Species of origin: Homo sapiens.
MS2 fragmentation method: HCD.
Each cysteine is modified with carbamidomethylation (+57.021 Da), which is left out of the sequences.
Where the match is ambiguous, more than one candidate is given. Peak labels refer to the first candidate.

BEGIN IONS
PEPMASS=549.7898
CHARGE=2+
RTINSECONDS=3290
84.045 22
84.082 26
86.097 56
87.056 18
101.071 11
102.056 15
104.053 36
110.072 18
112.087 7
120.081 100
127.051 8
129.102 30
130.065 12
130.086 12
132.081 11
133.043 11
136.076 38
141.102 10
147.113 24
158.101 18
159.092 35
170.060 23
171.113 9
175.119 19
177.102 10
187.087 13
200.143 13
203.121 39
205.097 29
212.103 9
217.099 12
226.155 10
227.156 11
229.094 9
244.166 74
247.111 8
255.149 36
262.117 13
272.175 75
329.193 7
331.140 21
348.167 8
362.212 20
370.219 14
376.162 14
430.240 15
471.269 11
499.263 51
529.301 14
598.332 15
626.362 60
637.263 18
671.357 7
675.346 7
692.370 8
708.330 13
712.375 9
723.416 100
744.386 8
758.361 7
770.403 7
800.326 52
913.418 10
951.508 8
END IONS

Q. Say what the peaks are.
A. y1 (175.119) | y2 (272.175) | y3 (329.193) | y4 (430.240) | y6 (626.362) | y7 (723.416) | y7^2 (362.212) | y10 (951.508) | b2 (205.097) | b3 (262.117) | b4 (376.162) | y2-NH3 (255.149) | b2-H2O (187.087) | a2 (177.102) | a4 (348.167) | internal GGN (229.094) | Imm-N (87.056) | Imm-R-NH3 (112.087) | Imm-F (120.081)

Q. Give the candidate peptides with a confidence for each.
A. FGGNPPVTGPR (confident)

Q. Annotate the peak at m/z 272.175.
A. The peak at m/z 272.175 belongs to y2, i.e. the last 2 residues (PR), charge 1+.

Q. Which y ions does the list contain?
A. y1, y2, y3, y4, y6, y7 and y10.

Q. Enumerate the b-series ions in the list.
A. b2, b3 and b4.

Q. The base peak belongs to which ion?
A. The ion Imm-F gives the peak at m/z 120.081; it corresponds to the immonium ion of phenylalanine.